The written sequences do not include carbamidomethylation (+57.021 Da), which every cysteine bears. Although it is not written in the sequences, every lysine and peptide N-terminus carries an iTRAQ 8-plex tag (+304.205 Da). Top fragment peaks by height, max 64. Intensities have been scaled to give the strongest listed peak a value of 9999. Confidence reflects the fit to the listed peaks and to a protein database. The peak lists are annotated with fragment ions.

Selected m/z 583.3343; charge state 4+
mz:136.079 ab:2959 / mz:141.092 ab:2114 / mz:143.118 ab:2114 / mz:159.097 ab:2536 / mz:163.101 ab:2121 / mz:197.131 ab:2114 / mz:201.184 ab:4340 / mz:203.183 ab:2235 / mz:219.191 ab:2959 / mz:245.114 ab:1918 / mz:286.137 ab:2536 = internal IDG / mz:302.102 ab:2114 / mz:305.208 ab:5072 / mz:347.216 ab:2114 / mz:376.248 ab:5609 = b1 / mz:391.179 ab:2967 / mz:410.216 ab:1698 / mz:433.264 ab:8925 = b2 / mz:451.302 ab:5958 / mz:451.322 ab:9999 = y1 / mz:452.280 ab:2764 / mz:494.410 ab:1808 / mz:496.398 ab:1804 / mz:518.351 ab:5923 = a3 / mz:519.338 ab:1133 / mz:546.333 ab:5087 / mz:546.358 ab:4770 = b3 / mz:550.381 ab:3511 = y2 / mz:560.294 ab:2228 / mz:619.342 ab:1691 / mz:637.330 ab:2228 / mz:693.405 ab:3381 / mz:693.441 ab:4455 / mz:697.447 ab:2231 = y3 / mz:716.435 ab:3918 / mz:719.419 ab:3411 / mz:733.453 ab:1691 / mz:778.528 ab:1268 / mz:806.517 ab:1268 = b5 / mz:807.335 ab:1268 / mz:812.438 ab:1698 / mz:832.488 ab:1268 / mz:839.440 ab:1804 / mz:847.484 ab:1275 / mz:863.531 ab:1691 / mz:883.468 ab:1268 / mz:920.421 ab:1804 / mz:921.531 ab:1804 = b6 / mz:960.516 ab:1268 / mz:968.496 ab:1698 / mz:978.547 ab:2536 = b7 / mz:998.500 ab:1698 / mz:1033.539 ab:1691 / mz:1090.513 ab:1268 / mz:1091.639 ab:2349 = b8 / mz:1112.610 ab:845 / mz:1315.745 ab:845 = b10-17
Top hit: AGIFIDGLQLGEDFVK (prob. 0.99)
PTMs: only the fixed ones
Molecular formula: C94[13C]14H172N24[15N]2O30
Bond coverage: 10 of 15
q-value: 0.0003
From protein: Heparanase (HPSE, A0ABI7XWQ8)
Position in protein: 233-248
Residues the ladder does not order: F4-I5, Q9-D13

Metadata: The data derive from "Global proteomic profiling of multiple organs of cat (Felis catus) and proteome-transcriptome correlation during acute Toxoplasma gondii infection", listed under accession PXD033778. Organism of origin: Felis catus. Experimental condition: time: 7 days post-infection. The protease here was trypsin. Spectra from TripleTOF 5600.